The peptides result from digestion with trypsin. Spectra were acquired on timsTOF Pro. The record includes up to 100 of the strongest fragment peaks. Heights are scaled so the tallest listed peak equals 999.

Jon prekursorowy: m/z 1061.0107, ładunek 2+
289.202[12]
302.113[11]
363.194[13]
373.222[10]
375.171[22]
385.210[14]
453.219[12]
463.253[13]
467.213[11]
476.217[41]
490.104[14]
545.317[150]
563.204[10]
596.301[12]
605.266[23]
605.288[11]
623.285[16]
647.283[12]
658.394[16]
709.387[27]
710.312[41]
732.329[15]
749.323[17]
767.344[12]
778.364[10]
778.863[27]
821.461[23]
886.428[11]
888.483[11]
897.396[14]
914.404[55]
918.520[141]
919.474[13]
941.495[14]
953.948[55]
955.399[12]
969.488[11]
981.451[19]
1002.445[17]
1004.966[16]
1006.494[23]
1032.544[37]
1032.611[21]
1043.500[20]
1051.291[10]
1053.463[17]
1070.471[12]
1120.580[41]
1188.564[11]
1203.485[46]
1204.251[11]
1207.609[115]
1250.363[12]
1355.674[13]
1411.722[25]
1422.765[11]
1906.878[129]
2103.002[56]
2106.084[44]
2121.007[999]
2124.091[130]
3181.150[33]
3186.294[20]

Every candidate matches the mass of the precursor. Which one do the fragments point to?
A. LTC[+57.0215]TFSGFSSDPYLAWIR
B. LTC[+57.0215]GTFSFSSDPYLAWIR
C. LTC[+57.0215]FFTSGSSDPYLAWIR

LTC[+57.0215]TFSGFSSDPYLAWIR, listed as A. The number of matched b and y ions is 16 for A, 12 for B and 11 for C.

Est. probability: 99%
Assigned peaks: 2121.007 parent, 545.317 y4, 918.520 y7, 1906.878 y16, 1207.609 y10, 914.404 b8, 953.948 y16(2+), 1203.485 b11, 476.217 b4, 710.312 b6, 1120.580 y9, 1411.722 y12, 605.266 b5-H2O, 821.461 y6, 375.171 b3, 749.323 b7-H2O, 623.285 b5, 658.394 y5, 1070.471 b10-H2O, 767.344 b7